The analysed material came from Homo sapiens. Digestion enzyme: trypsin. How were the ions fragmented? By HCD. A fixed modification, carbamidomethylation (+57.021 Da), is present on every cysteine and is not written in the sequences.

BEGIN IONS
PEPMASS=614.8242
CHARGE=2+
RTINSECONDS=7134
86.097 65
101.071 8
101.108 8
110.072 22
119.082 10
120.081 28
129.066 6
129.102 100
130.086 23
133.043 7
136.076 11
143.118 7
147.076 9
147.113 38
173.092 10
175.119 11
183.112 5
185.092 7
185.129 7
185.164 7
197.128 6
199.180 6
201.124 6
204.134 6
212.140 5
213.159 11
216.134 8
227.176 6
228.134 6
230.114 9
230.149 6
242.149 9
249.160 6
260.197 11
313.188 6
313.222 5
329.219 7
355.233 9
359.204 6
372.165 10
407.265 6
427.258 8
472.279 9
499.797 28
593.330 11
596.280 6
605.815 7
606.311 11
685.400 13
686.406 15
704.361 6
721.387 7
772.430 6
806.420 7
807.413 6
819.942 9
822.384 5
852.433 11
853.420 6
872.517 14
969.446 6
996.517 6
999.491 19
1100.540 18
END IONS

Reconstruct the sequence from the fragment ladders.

The precursor sits at m/z 614.8242 with charge 2+, so the neutral mass is 1227.634 Da.

Reading the y ions from the C-terminus, with water plus a proton (19.018) as the start:
y1 147.113: +128.095 = K
y2 260.197: +113.084 = L/I
y3 407.265: +147.068 = F
y 593.330: +186.065 = a gap (could be W, or A + D, or E + G, in either order)
y 721.387: +128.057 = Q
y 852.433: +131.046 = M
y 999.491: +147.058 = F
y 1100.540: +101.049 = T
Interval from the last y ion to the full peptide (MH+): 128.10 = K

Stepping through the b ions from the N-terminus, beginning from a proton (1.007):
b2 230.149: +229.142 = a gap (could be K + T, in either order)
b 822.384: +592.235 = an unread stretch
b 969.446: +147.062 = F
Going from the last b ion to the whole peptide (MH+ minus water): 241.18 = a gap (could be K + L/I, in either order)

Result: KTFMQ<186.065>FLK, incomplete where a mass is shown. Read L as L or I.

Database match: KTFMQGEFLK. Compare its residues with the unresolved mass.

GE weighs 186.064, for the gap of 186.065.
The whole peptide comes to 1227.632 Da, against 1227.634 measured.

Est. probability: 99%
Assignments: [(129.10, "y1-H2O"), (86.10, "Imm-L/I"), (147.11, "y1"), (120.08, "Imm-F"), (130.09, "y1-NH3"), (999.49, "y8"), (1100.54, "y9"), (852.43, "y7"), (593.33, "y5"), (260.20, "y2"), (606.31, "prec-NH3^2"), (101.07, "Imm-Q"), (101.11, "a1"), (721.39, "y6"), (605.82, "prec-H2O^2"), (407.27, "y3"), (230.15, "b2"), (969.45, "b8"), (704.36, "y6-NH3"), (359.20, "b3-H2O"), (822.38, "b7"), (212.14, "b2-H2O")]